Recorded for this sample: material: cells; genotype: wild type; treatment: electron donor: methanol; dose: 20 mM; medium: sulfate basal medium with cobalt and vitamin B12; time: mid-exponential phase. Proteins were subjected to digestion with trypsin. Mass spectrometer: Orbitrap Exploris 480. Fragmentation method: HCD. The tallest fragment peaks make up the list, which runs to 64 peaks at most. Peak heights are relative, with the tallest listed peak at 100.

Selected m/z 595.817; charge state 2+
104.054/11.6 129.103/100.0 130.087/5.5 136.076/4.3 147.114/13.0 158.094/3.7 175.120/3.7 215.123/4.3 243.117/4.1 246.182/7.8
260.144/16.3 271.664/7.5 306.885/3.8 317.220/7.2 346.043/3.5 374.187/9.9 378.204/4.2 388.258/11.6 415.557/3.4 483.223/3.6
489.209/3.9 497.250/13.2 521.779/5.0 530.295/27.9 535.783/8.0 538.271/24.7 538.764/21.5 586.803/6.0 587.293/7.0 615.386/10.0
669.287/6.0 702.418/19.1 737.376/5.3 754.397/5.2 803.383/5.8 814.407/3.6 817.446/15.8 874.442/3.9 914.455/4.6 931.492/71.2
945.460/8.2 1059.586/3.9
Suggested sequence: MKNDSGAVAAVK
How sure: 0.99
Other candidates: none
Molecular formula: C49H87N15O17S
Calculated monoisotopic mass: 1189.6125 Da
Intensity explained: 70%
Bond coverage: 9 of 11
From protein: DNA primase (dnaG, A0A4P6HQK6)
Observed mass: 1189.619 Da
Order not shown by the fragments: G6-V8
Fragment assignments:
mz,ion
147.114,y1
246.182,y2
317.220,y3
388.258,y4
615.386,y7
702.418,y8
817.446,y9
931.492,y10
1059.586,y11
530.295,y11^2
260.144,b2
374.187,b3
803.383,b8
945.460,b10
129.103,y1-18
130.087,y1-17
914.455,y10-17
521.779,y11-17^2
243.117,b2-17
104.054,immonium M